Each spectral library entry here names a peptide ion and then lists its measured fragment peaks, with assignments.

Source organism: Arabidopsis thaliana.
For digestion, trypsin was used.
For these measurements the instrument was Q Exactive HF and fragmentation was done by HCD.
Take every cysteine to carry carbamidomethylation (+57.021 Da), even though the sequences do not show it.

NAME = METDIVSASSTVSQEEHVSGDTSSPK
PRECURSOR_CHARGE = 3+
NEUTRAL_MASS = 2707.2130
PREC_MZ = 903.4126
104.053 : 17 = imm(M)
188.074 : 16
208.618 : 13
208.643 : 24
217.082 : 4 = int. TD
226.156 : 4 = y2-H2O+
233.096 : 43 = a2+
244.165 : 37 = y2+
261.090 : 72 = b2+
302.089 : 19
302.172 : 5
329.151 : 4
330.166 : 26 = int. TDI
331.198 : 7 = y3+
346.123 : 13 = int. ETD
360.156 : 4
362.137 : 26 = b3+
398.167 : 4
418.232 : 5 = y4+
429.232 : 6 = int. TDIV
441.201 : 6
459.149 : 7 = b4-H2O+
459.213 : 7
461.204 : 4
477.165 : 75 = b4+
497.231 : 6
515.244 : 6
519.272 : 21 = y5+
531.210 : 4
544.240 : 8
545.230 : 5
562.255 : 37 = a5+
572.240 : 15 = b5-H2O+
576.231 : 6
590.248 : 31 = b5+
659.274 : 4
671.309 : 4 = b6-H2O+
689.317 : 14 = b6+
691.326 : 7 = y7+
692.308 : 4 = y13-NH3++
744.336 : 7 = y14++
778.359 : 33 = y8+
844.390 : 11 = y16++
877.430 : 13 = y9+
887.911 : 15 = y17++
931.423 : 34 = y18++
957.934 : 4 = y19-H2O++
966.951 : 41 = y19++
967.441 : 22
1001.463 : 5 = y20-H2O++
1010.459 : 100 = y20++
1014.491 : 13 = y10+
1050.996 : 7 = y21-H2O++
1059.994 : 71 = y21++
1116.536 : 13 = y22++
1143.525 : 12 = y11+
1174.038 : 7 = y23++
1174.525 : 6
1224.575 : 19 = y24++
1242.556 : 4
1243.528 : 4
1272.566 : 12 = y12+
1328.021 : 4
1487.661 : 25 = y14+
$$$$
Est. probability: 99%

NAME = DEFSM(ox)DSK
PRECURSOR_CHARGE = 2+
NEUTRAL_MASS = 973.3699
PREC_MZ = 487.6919
102.055 : 17 = imm(E)
110.072 : 9
120.081 : 32 = imm(F)
129.103 : 24 = y1-H2O+
147.112 : 5 = y1+
157.062 : 6
181.060 : 33
199.072 : 7
217.082 : 100 = a2+
224.507 : 4
234.145 : 25 = y2+
235.003 : 5
245.076 : 46 = b2+
282.566 : 5
290.235 : 4
302.081 : 36
305.999 : 5
391.014 : 9
435.671 : 5
440.628 : 5
496.210 : 7 = y4+
519.240 : 26 = y5-CH4SO+
530.640 : 5
583.240 : 38 = y5+
584.230 : 5
666.311 : 29 = y6-CH4SO+
700.168 : 6
730.306 : 60 = y6+
$$$$
Est. probability: 99%

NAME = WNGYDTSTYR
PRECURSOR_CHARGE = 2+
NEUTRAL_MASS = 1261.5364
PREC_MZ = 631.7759
136.076 : 2 = imm(Y)
157.827 : 2
158.092 : 2 = y1-NH3+
159.091 : 6 = imm(W)
170.060 : 2
175.119 : 32 = y1+
208.939 : 6
215.103 : 2
243.134 : 4
269.124 : 3
272.172 : 2
284.102 : 3 = b2-NH3+
287.135 : 6
302.081 : 3
304.162 : 2
328.187 : 4
358.158 : 2
382.210 : 2
400.218 : 6
417.245 : 100
457.229 : 3
515.247 : 2
526.263 : 2 = y4+
532.278 : 2
613.331 : 3
614.315 : 10
627.285 : 4
635.459 : 3
742.338 : 2 = y6+
962.422 : 5 = y8+
1076.458 : 2 = y9+
$$$$
Est. probability: 99%

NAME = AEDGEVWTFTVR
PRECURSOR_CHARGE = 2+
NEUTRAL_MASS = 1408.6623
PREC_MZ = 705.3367
102.055 : 21 = imm(E)
104.053 : 6
110.071 : 7
112.543 : 5
120.081 : 68 = imm(F)
127.087 : 6
129.102 : 36
130.087 : 10
131.039 : 6
136.076 : 42
147.113 : 25
155.082 : 9
155.117 : 8
159.091 : 7 = imm(W)
173.092 : 50 = a2+
175.118 : 24 = y1+
175.915 : 5
187.072 : 11 = int. GE
199.181 : 81
201.088 : 40 = b2+
201.123 : 6 = int. TV
203.121 : 45
219.115 : 10
226.119 : 6
227.175 : 32
231.116 : 7
233.128 : 12
233.166 : 6
245.076 : 7 = int. ED
272.172 : 7
294.181 : 8
302.070 : 12
302.105 : 25
316.113 : 8 = b3+
375.233 : 6 = y3+
401.168 : 6 = int. DGEV
522.303 : 12 = y4+
565.301 : 7
599.040 : 6
615.996 : 5
623.351 : 38 = y5+
658.271 : 6
678.294 : 8
791.397 : 9
809.428 : 100 = y6+
878.441 : 8
902.414 : 10
908.501 : 57 = y7+
950.478 : 11
1035.472 : 14
1037.537 : 7 = y8+
1094.553 : 10 = y9+
1181.516 : 10
1182.538 : 48
1183.515 : 8
1209.585 : 45 = y10+
1210.571 : 12
$$$$
Est. probability: 99%

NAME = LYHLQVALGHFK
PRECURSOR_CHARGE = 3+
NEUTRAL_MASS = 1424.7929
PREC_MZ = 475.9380
102.998 : 4
110.072 : 50 = imm(H)
120.081 : 9 = imm(F)
129.102 : 9 = y1-H2O+
130.087 : 6 = y1-NH3+
136.076 : 28 = imm(Y)
157.134 : 6
170.782 : 4
175.119 : 18
195.087 : 17 = int. GH
223.155 : 6 = int. HL-CO
242.148 : 5 = int. LQ
245.255 : 4
246.973 : 5
249.159 : 22 = a2+
251.150 : 19 = int. HL
272.666 : 18
275.975 : 21
285.135 : 5 = int. HF
294.181 : 24 = y2+
301.129 : 26 = int. YH
301.175 : 9 = y5++
302.085 : 36
305.670 : 7
308.172 : 32 = int. LGH
328.181 : 9 = b5++
342.156 : 10 = int. GHF
345.149 : 4
355.207 : 6
361.199 : 100
363.718 : 16
379.207 : 20 = int. HLQ
414.214 : 42 = b3+
415.212 : 4
431.242 : 8 = y3+
455.243 : 5 = int. LGHF
478.281 : 9 = int. HLQV
488.263 : 59 = y4+
490.241 : 6
527.294 : 17 = b4+
536.265 : 7
542.276 : 7 = int. YHLQ
544.320 : 5
575.329 : 10 = y10++
601.346 : 74 = y5+
627.372 : 5
641.337 : 6
655.357 : 48 = b5+
672.382 : 46 = y6+
726.414 : 5
726.895 : 5
754.429 : 28 = b6+
755.422 : 6
771.453 : 7 = y7+
825.457 : 9 = b7+
899.499 : 7 = y8+
1012.592 : 6 = y9+
$$$$
Est. probability: 99%